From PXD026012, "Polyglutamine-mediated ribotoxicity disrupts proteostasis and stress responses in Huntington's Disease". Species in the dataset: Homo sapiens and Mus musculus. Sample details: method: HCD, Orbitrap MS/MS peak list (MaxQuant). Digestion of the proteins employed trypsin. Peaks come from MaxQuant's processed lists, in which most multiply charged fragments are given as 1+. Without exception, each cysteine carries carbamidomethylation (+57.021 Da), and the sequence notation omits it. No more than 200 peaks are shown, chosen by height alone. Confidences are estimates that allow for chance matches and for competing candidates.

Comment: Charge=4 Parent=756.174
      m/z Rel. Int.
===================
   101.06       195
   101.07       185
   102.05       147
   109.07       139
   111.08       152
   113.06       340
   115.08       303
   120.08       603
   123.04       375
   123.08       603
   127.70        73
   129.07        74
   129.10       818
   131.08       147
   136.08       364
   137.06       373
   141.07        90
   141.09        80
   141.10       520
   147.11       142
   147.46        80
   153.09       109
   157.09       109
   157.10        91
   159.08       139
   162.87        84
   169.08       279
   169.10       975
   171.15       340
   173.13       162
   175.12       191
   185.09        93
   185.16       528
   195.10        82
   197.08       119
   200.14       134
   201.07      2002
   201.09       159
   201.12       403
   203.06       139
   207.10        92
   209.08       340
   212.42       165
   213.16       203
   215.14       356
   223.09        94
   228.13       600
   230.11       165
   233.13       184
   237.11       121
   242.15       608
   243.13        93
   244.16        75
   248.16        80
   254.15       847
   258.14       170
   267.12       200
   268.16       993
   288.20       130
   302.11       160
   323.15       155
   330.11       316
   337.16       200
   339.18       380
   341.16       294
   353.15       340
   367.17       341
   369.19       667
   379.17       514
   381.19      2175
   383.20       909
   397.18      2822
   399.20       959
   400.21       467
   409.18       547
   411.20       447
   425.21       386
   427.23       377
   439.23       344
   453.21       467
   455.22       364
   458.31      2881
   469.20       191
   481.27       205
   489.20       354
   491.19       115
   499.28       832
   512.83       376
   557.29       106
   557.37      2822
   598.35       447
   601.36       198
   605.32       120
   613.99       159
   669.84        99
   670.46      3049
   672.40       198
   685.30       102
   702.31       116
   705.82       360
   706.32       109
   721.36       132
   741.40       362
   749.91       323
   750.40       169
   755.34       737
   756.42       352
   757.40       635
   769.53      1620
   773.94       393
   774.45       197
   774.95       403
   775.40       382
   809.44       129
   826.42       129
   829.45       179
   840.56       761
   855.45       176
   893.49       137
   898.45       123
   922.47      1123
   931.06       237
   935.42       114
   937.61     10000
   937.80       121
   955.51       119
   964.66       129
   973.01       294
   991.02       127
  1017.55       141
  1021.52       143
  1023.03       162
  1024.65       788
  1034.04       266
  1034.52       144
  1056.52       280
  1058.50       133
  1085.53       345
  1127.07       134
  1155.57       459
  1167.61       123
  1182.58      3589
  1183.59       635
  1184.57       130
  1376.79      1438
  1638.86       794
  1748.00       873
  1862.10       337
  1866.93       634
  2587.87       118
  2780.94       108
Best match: GVTHYILQTFLSLAVGAVTGDAVLHLTPK
Assignment confidence: 60%
Next best: -
Measured neutral mass: 3020.667 Da
Peak identities: y4 458.31; a2 129.10; imm F 120.08; y16^2+ 774.95; imm Y 136.08; y19 1862.10; imm Q 101.07; b25^3+ 855.45; b3 258.14; y1 147.11; b2 157.10; y2 244.16